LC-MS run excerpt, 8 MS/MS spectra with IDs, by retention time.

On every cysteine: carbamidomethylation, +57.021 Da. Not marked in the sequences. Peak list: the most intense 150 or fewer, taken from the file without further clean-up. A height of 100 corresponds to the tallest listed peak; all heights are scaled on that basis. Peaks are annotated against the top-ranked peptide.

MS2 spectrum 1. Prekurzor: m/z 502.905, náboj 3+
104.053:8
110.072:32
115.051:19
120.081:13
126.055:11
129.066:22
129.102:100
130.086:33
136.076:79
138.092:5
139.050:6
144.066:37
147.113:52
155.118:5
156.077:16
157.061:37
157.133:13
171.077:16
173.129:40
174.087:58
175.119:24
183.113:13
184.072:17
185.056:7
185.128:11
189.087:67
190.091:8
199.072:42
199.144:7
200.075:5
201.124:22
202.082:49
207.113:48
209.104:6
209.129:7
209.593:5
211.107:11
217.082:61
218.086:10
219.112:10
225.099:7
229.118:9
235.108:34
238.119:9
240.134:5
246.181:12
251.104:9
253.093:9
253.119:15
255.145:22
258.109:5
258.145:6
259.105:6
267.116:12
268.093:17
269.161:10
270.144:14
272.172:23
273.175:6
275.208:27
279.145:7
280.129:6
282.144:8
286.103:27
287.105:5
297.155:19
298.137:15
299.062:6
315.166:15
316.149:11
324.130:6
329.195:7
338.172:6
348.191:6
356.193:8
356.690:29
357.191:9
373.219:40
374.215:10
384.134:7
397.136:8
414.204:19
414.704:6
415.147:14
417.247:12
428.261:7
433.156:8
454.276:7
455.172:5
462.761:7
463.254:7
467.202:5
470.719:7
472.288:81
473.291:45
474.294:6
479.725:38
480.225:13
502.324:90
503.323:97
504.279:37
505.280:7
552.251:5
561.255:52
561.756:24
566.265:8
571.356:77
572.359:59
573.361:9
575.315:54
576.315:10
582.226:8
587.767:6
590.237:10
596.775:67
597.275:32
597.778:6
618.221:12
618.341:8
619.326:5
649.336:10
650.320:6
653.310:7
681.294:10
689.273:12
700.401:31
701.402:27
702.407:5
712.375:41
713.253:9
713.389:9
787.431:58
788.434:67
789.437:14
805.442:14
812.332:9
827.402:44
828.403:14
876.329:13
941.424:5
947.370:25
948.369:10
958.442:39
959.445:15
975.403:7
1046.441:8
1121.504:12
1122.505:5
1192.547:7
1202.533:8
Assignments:
147.113 y1
246.181 y2
417.247 y4
209.129 y4^2
575.315 y6
712.375 y7
356.690 y7^2
827.402 y8
414.204 y8^2
958.442 y9
479.725 y9^2
1121.504 y10
561.255 y10^2
1192.547 y11
596.775 y11^2
653.310 y12^2
202.082 b2
315.166 b3
129.102 y1-18
130.086 y1-17
470.719 y9-18^2
552.251 y10-18^2
587.767 y11-18^2
184.072 b2-18
185.056 b2-17
297.155 b3-18
298.137 b3-17
174.087 a2
259.105 internal SGN
324.130 internal DHA
348.191 internal IAY
384.134 internal MDH
455.172 internal MDHA
104.053 immonium M
110.072 immonium H
136.076 immonium Y
357.191 y7^2 iso1
414.704 y8^2 iso1
480.225 y9^2 iso1
561.756 y10^2 iso1
576.315 y6 iso1
597.275 y11^2 iso1
597.778 y11^2 iso2
828.403 y8 iso1
959.445 y9 iso1
1122.505 y10 iso1
Best hit: NSIAYMDHASGNVK
Confidence: confident, 99%
Explained intensity: 36% | Residues whose order the peaks leave open: N1-S2, A9-S10, G11-N12

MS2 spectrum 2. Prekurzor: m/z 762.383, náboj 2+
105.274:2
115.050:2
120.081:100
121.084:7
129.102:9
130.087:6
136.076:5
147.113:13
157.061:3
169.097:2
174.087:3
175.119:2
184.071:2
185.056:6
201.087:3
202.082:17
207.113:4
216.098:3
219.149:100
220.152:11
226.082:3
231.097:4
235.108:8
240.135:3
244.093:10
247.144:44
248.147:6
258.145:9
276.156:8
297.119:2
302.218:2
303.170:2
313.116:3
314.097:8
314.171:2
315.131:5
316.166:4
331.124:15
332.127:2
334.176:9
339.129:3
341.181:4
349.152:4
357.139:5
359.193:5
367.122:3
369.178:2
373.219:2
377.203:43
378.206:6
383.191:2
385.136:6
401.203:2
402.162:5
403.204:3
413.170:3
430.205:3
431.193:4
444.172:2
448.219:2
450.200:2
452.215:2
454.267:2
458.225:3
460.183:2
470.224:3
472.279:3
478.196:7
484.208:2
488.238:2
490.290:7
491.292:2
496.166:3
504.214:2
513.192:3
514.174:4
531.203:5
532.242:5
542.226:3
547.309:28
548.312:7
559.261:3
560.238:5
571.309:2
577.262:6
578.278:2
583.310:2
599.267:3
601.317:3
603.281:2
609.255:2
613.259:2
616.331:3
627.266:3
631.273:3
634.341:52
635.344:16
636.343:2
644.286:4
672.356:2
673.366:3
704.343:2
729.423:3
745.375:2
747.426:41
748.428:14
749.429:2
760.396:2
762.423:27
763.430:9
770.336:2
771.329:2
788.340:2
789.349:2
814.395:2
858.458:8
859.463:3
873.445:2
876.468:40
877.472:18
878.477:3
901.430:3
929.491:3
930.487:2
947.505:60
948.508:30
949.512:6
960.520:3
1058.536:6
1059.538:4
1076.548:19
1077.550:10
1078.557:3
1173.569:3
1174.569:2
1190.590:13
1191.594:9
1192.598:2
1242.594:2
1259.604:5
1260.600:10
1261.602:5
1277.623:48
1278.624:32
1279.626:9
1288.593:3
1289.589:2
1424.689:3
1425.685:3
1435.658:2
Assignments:
147.113 y1
276.156 y2
377.203 y3
490.290 y4
547.309 y5
634.341 y6
747.426 y7
876.468 y8
947.505 y9
1076.548 y10
1190.590 y11
1277.623 y12
1424.689 y13
247.144 b2
334.176 b3
448.219 b4
577.262 b5
129.102 y1-18
130.087 y1-17
258.145 y2-18
359.193 y3-18
472.279 y4-18
616.331 y6-18
858.458 y8-18
929.491 y9-18
1058.536 y10-18
1173.569 y11-17
1259.604 y12-18
1260.600 y12-17
316.166 b3-18
430.205 b4-18
431.193 b4-17
560.238 b5-17
631.273 b6-17
219.149 a2
174.087 internal SN-28
184.071 internal SN-18
201.087 internal EA
202.082 internal SN
207.113 internal FS-28
216.098 internal NE-28
226.082 internal NE-18
231.097 internal TE
235.108 internal FS
244.093 internal NE
297.119 internal NEA-18
313.116 internal SNE-18
314.171 internal AEL
315.131 internal NEA
331.124 internal SNE
349.152 internal FSN
401.203 internal AELS
402.162 internal SNEA
444.172 internal NEAE
478.196 internal FSNE
120.081 immonium F
121.084 immonium F iso1
220.152 a2 iso1
248.147 b2 iso1
332.127 internal SNE iso1
378.206 y3 iso1
491.292 y4 iso1
548.312 y5 iso1
635.344 y6 iso1
636.343 y6 iso2
748.428 y7 iso1
749.429 y7 iso2
859.463 y8-18 iso1
877.472 y8 iso1
878.477 y8 iso2
930.487 y9-18 iso1
948.508 y9 iso1
949.512 y9 iso2
1059.538 y10-18 iso1
1077.550 y10 iso1
1078.557 y10 iso2
1174.569 y11-17 iso1
1191.594 y11 iso1
1192.598 y11 iso2
1261.602 y12-17 iso1
1278.624 y12 iso1
1279.626 y12 iso2
1425.685 y13 iso1
Best hit: VFSNEAELSGITEK
Confidence: confident, 99%
Explained intensity: 83% | Residues whose order the peaks leave open: none

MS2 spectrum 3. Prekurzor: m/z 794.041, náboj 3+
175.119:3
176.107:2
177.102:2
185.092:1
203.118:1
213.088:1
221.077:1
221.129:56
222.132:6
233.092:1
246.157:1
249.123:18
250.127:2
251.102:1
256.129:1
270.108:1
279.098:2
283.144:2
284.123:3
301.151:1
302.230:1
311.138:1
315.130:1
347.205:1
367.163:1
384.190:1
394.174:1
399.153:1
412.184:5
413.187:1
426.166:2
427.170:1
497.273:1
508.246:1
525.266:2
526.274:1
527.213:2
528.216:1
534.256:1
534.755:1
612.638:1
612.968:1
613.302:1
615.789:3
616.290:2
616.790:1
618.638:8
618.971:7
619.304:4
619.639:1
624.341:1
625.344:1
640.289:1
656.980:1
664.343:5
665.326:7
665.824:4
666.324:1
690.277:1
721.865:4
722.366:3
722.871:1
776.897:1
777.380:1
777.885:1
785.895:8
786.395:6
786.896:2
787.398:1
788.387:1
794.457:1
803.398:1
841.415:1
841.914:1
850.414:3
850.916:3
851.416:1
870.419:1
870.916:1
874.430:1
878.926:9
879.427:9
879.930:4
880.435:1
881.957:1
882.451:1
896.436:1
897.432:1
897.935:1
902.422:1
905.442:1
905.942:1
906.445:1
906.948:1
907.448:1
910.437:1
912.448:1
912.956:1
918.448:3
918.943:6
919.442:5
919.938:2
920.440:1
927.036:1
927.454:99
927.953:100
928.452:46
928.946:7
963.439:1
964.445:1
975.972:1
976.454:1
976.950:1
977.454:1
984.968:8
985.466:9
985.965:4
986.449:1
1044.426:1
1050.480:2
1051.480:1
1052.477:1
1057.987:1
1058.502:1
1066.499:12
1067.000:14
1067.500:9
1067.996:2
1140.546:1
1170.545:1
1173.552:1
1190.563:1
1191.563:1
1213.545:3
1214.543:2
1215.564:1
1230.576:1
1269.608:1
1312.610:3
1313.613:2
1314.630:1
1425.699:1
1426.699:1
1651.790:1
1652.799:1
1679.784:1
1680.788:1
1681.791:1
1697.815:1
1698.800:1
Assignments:
175.119 y1
246.157 y2
347.205 y3
664.343 y6
534.256 y9^2
1230.576 y10
615.789 y10^2
665.326 y11^2
721.865 y12^2
785.895 y13^2
850.414 y14^2
878.926 y15^2
927.454 y16^2
984.968 y17^2
656.980 y17^3
1066.499 y18^2
249.123 b2
412.184 b3
527.213 b4
963.439 y8-17
1050.480 y9-17
1213.545 y10-17
1312.610 y11-17
1425.699 y12-17
776.897 y13-18^2
777.380 y13-17^2
841.415 y14-18^2
870.419 y15-17^2
918.448 y16-18^2
918.943 y16-17^2
976.454 y17-17^2
1057.987 y18-17^2
394.174 b3-18
221.129 a2
384.190 a3
1190.563 parent^2
185.092 internal DP-28
213.088 internal DP
233.092 internal YS-18
251.102 internal YS
270.108 internal DPG
279.098 internal YD
283.144 internal FY-28
284.123 internal PGE
311.138 internal FY
315.130 internal GEQ
399.153 internal DPGE
426.166 internal FYD
525.266 internal PGEQI
222.132 a2 iso1
250.127 b2 iso1
413.187 b3 iso1
427.170 internal FYD iso1
526.274 internal PGEQI iso1
528.216 b4 iso1
534.755 y9^2 iso1
616.290 y10^2 iso1
616.790 y10^2 iso2
665.824 y11^2 iso1
666.324 y11^2 iso2
722.366 y12^2 iso1
722.871 y12^2 iso2
777.885 y13-17^2 iso1
786.395 y13^2 iso1
786.896 y13^2 iso2
787.398 y13^2 iso3
841.914 y14-18^2 iso1
850.916 y14^2 iso1
851.416 y14^2 iso2
870.916 y15-17^2 iso1
879.427 y15^2 iso1
879.930 y15^2 iso2
880.435 y15^2 iso3
919.442 y16-17^2 iso1
919.938 y16-17^2 iso2
920.440 y16-17^2 iso3
927.953 y16^2 iso1
928.452 y16^2 iso2
928.946 y16^2 iso3
964.445 y8-17 iso1
976.950 y17-17^2 iso1
977.454 y17-17^2 iso2
985.466 y17^2 iso1
985.965 y17^2 iso2
1051.480 y9-17 iso1
1052.477 y9-17 iso2
1067.000 y18^2 iso1
1067.500 y18^2 iso2
1067.996 y18^2 iso3
1214.543 y10-17 iso1
1313.613 y11-17 iso1
1426.699 y12-17 iso1
Best hit: TFYDPGEQIVYSCRPGYTAR
Confidence: confident, 99%
Explained intensity: 91% | Residues whose order the peaks leave open: T1-F2, S12-R14, P15-Y17

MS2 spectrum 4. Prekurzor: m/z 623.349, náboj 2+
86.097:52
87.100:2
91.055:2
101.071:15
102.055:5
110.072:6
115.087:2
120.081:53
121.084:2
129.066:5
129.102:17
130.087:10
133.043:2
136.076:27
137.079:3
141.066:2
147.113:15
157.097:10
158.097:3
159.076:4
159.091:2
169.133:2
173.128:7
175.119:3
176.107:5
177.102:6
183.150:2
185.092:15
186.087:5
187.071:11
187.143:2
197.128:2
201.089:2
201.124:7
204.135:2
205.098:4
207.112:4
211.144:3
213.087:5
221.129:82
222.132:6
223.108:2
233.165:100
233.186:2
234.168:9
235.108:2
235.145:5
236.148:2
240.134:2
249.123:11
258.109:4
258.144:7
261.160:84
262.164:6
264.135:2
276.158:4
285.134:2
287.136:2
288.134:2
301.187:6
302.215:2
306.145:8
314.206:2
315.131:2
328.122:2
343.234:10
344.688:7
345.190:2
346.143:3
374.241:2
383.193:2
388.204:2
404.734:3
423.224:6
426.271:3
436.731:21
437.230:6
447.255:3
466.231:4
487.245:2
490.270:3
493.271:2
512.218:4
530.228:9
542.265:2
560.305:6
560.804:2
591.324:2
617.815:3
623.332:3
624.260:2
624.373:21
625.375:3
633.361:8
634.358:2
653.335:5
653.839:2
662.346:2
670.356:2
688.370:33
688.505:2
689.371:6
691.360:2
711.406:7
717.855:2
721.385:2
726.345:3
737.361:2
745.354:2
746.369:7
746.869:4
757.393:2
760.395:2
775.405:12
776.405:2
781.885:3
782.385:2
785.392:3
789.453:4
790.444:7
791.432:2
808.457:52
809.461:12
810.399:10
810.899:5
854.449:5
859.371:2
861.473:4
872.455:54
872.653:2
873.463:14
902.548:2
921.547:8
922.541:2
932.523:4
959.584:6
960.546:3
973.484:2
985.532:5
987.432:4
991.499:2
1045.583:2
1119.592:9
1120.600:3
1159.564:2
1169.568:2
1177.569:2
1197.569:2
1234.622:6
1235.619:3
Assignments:
147.113 y1
343.234 y3
490.270 y4
591.324 y5
688.370 y6
344.688 y6^2
775.405 y7
388.204 y7^2
872.455 y8
436.731 y8^2
985.532 y9
493.271 y9^2
261.160 b2
374.241 b3
129.102 y1-18
130.087 y1-17
426.271 y4-64
624.373 y6-64
670.356 y6-18
711.406 y7-64
757.393 y7-18
808.457 y8-64
854.449 y8-18
404.734 y8-64^2
921.547 y9-64
233.165 a2
157.097 internal PS-28
169.133 internal PV-28
183.150 internal IP-28
185.092 internal PS
197.128 internal PV
211.144 internal IP
346.143 internal PTM(ox)
383.193 internal PSPT
530.228 internal PSPTM(ox)
542.265 internal PTM(ox)PV
86.097 immonium L/I
120.081 immonium F
87.100 immonium L/I iso1
121.084 immonium F iso1
234.168 a2 iso1
262.164 b2 iso1
345.190 y6^2 iso1
437.230 y8^2 iso1
625.375 y6-64 iso1
689.371 y6 iso1
776.405 y7 iso1
809.461 y8-64 iso1
873.463 y8 iso1
Best hit: FIIPSPTM(ox)PVK
Confidence: confident, 99%
Explained intensity: 60% | Residues whose order the peaks leave open: F1-I2, P9-V10

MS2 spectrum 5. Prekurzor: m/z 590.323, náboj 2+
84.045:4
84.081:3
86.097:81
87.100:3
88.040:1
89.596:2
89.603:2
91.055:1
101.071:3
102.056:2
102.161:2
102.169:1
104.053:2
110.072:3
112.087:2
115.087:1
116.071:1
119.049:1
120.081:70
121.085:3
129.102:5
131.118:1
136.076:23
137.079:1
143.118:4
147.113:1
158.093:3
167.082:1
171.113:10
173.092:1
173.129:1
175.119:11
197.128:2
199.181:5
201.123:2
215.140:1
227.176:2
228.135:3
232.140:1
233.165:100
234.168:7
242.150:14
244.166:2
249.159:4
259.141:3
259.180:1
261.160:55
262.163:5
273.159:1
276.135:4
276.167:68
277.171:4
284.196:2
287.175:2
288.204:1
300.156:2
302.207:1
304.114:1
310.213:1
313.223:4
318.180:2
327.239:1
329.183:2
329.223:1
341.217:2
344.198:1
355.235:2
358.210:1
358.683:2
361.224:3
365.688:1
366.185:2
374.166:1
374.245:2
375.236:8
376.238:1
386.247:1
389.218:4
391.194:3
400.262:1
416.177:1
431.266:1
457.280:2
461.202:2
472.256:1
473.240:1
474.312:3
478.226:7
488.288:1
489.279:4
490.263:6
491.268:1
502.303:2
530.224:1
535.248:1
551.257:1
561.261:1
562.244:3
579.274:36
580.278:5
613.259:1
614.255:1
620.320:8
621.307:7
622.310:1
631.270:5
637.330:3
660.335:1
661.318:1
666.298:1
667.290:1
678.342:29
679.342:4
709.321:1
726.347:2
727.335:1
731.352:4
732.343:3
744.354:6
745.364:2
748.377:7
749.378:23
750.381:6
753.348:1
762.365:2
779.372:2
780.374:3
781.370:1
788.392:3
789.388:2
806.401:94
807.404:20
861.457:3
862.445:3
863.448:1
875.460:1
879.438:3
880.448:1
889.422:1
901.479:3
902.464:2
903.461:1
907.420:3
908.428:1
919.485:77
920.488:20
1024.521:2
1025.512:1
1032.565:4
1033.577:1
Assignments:
175.119 y1
276.167 y2
391.194 y3
478.226 y4
579.274 y5
678.342 y6
749.378 y7
806.401 y8
919.485 y9
1032.565 y10
261.160 b2
374.245 b3
431.266 b4
502.303 b5
158.093 y1-17
259.141 y2-17
374.166 y3-17
461.202 y4-17
561.261 y5-18
562.244 y5-17
660.335 y6-18
661.318 y6-17
366.185 y7-18^2
788.392 y8-18
901.479 y9-18
902.464 y9-17
233.165 a2
143.118 internal LG-28
171.113 internal LG
173.129 internal VT-28
199.181 internal LL-28
201.123 internal VT
227.176 internal LL
228.135 internal GAV
242.150 internal LGA
284.196 internal LLG
304.114 internal TSD
329.183 internal GAVT
341.217 internal LGAV
355.235 internal LLGA
86.097 immonium L/I
88.040 immonium D
112.087 immonium R-17
120.081 immonium F
87.100 immonium L/I iso1
121.085 immonium F iso1
234.168 a2 iso1
262.163 b2 iso1
277.171 y2 iso1
580.278 y5 iso1
679.342 y6 iso1
750.381 y7 iso1
807.404 y8 iso1
903.461 y9-17 iso1
920.488 y9 iso1
1033.577 y10 iso1
Best hit: FLLGAVTSDTR
Confidence: confident, 99%
Explained intensity: 78% | Residues whose order the peaks leave open: none

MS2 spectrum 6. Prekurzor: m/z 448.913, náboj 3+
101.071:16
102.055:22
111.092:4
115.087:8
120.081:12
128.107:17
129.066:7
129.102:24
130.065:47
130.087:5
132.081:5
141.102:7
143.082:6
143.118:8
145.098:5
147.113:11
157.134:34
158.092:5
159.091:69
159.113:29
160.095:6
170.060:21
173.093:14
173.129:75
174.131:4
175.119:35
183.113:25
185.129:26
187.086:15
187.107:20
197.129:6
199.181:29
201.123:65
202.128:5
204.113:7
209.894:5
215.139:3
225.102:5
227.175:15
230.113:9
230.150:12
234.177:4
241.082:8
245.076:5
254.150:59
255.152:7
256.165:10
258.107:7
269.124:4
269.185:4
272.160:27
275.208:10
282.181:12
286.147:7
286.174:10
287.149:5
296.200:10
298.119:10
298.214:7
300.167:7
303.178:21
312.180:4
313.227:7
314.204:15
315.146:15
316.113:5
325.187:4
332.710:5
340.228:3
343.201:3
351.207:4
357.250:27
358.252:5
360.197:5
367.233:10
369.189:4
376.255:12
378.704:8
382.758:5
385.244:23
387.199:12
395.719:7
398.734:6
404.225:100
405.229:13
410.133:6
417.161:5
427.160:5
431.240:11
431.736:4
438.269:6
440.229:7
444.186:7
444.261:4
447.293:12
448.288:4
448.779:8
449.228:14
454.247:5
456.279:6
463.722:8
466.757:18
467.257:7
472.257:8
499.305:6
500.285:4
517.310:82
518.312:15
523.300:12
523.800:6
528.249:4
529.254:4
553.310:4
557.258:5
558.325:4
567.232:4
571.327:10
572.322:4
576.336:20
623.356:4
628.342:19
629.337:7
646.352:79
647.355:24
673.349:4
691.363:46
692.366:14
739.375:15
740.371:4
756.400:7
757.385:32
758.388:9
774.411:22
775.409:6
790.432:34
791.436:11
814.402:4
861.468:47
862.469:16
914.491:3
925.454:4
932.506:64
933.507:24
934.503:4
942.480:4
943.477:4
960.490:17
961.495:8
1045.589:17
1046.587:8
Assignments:
175.119 y1
303.178 y2
404.225 y3
517.310 y4
646.352 y5
774.411 y6
960.490 y7
201.123 b2
272.160 b3
385.244 b4
571.327 b5
158.092 y1-17
387.199 y3-17
500.285 y4-17
628.342 y5-18
756.400 y6-18
757.385 y6-17
378.704 y6-18^2
942.480 y7-18
183.113 b2-18
254.150 b3-18
367.233 b4-18
553.310 b5-18
173.129 a2
357.250 a4
145.098 internal TA-28
157.134 internal AI-28
173.093 internal TA
185.129 internal AI
197.129 internal LT-18
215.139 internal LT
230.113 internal TQ
258.107 internal QE
286.174 internal TAI
287.149 internal WQ-28
315.146 internal WQ
325.187 internal LTQ-18
343.201 internal LTQ
444.186 internal WQE
472.257 internal TAIW
101.071 immonium Q
102.055 immonium E
159.091 immonium W
160.095 immonium W iso1
174.131 a2 iso1
202.128 b2 iso1
255.152 b3-18 iso1
358.252 a4 iso1
405.229 y3 iso1
518.312 y4 iso1
647.355 y5 iso1
758.388 y6-17 iso1
775.409 y6 iso1
943.477 y7-18 iso1
961.495 y7 iso1
Best hit: VTAIWQELTQR
Confidence: confident, 99%
Explained intensity: 53% | Residues whose order the peaks leave open: V1-T2
Probably co-isolated: VSLLAAVDEATKK, 3+, precursor 448.93. Ions: y1 147.113, b2 187.107, y2 275.208, y3 376.255, y4 447.293, y5 576.336, y6 691.363, y7 790.432, y8 861.468, y9 932.506, y10 1045.589

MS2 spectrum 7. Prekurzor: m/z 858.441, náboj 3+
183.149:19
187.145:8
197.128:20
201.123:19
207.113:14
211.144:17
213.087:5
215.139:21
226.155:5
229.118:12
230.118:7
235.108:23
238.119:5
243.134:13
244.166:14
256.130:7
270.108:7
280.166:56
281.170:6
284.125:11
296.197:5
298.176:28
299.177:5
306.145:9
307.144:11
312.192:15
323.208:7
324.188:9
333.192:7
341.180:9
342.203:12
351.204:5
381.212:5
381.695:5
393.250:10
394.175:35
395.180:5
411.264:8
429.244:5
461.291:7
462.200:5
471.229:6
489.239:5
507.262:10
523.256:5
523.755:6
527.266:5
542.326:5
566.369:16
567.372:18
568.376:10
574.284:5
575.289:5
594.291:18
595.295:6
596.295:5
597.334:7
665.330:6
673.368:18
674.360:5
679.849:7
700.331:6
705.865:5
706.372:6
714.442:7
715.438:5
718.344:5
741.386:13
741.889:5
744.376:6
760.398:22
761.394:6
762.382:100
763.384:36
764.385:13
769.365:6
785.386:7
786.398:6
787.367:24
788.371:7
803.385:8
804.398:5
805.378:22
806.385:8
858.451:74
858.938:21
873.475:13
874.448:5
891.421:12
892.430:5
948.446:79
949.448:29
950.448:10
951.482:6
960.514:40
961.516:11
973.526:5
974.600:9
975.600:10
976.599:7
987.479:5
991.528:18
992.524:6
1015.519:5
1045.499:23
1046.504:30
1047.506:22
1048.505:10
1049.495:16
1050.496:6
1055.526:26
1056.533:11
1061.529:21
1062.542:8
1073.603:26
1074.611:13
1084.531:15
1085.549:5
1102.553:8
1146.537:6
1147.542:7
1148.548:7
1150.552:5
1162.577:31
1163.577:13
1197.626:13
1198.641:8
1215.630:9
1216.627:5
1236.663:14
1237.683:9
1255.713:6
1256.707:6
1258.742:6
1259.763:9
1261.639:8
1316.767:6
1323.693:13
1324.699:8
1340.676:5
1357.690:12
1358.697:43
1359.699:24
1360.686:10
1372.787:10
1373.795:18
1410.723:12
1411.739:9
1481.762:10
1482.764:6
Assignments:
307.144 y2
394.175 y3
507.262 y4
594.291 y5
665.330 y6
762.382 y7
381.695 y7^2
891.421 y8
948.446 y9
1061.529 y10
1162.577 y11
1261.639 y12
1358.697 y13
679.849 y13^2
229.118 b2
805.378 b7
1015.519 b9
1102.553 b10
1215.630 b11
744.376 y7-18
1340.676 y13-18
787.367 b7-18
1084.531 b10-18
1197.626 b11-18
201.123 a2
238.119 internal PAS-18
256.130 internal PAS
280.166 internal PLS-18
284.125 internal GEP
298.176 internal PLS
312.192 internal TPL
281.170 internal PLS-18 iso1
299.177 internal PLS iso1
395.180 y3 iso1
595.295 y5 iso1
596.295 y5 iso2
763.384 y7 iso1
764.385 y7 iso2
788.371 b7-18 iso1
806.385 b7 iso1
892.430 y8 iso1
949.448 y9 iso1
950.448 y9 iso2
1062.542 y10 iso1
1163.577 y11 iso1
1216.627 b11 iso1
1359.699 y13 iso1
Best hit: EVVM(ox)TQTPLSLPVTLGEPASISCK
Confidence: fairly confident, 90%
Explained intensity: 43% | Residues whose order the peaks leave open: E1-V2, V3-T7, P8-L9, C23-K24

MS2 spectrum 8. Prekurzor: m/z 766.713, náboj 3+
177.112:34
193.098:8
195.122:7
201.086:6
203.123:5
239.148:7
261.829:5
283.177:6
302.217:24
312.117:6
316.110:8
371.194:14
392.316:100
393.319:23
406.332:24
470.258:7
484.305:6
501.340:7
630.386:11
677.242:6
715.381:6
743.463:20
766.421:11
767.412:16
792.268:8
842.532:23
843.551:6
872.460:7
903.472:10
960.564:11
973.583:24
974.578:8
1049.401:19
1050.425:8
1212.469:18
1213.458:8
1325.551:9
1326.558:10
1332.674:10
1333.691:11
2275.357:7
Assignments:
501.340 y4
630.386 y5
743.463 y6
842.532 y7
973.583 y8
1049.401 b9
1212.469 b10
1325.551 b11
484.305 y4-17
371.194 internal IEQ
470.258 internal VIEQ
677.242 internal PSDDFD
974.578 y8 iso1
1326.558 b11 iso1
Best hit: KEPSDDFDDYIMVIEQIIK
Confidence: fairly confident, 90%
Explained intensity: 32% | Residues whose order the peaks leave open: K1-D9, Q16-K19

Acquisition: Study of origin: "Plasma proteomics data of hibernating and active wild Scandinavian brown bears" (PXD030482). Species sampled: Ursus arctos arctos. Experimental condition: material: blood plasma (EDTA); extract: 50K MWCO filter permeate. The digesting enzyme was trypsin. Setup: Q Exactive HF, HCD.